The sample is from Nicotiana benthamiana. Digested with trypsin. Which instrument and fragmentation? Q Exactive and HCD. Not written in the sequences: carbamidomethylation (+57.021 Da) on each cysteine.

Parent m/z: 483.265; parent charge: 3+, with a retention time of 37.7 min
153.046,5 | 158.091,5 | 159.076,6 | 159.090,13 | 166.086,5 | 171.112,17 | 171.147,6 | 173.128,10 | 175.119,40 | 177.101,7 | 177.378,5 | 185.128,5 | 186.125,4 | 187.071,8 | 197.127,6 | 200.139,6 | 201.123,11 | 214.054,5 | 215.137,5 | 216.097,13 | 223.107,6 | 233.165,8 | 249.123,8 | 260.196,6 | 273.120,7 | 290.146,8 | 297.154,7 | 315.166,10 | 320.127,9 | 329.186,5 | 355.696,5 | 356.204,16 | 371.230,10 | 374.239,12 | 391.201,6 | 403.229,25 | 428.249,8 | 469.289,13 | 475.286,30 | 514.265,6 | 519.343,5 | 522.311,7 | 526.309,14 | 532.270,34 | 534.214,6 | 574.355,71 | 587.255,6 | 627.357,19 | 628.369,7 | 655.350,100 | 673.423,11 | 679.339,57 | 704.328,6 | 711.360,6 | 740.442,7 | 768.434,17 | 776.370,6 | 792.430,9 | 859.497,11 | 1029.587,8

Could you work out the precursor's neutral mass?
1446.773 Da. Working: subtract the proton mass 1.00728 from the m/z, then multiply by 3.

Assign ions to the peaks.
y2 +LK (260.196), y3 +N (374.239), y4 +T (475.286), y5 +V (574.355), y6 +V (673.423), y10 (1029.587), b2 +GI (171.112), b7 (704.328), internal VTN-18 (297.154), internal VTN (315.166), internal TM(+15.99)A (320.127), internal AVVT (371.230), internal VTNL (428.249)

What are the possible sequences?
GITM(+15.99)AVDAVVTNLK (prob. 95%)
Looks chimeric with: RAQLGEIFELDR (3+, m/z 482.93): y1 (175.119), y2 (290.146), b3 (356.204), y3 (403.229), b4 (469.289), b5 (526.309), y4 (532.270), b6 (655.350), y5 (679.339), b7 (768.434)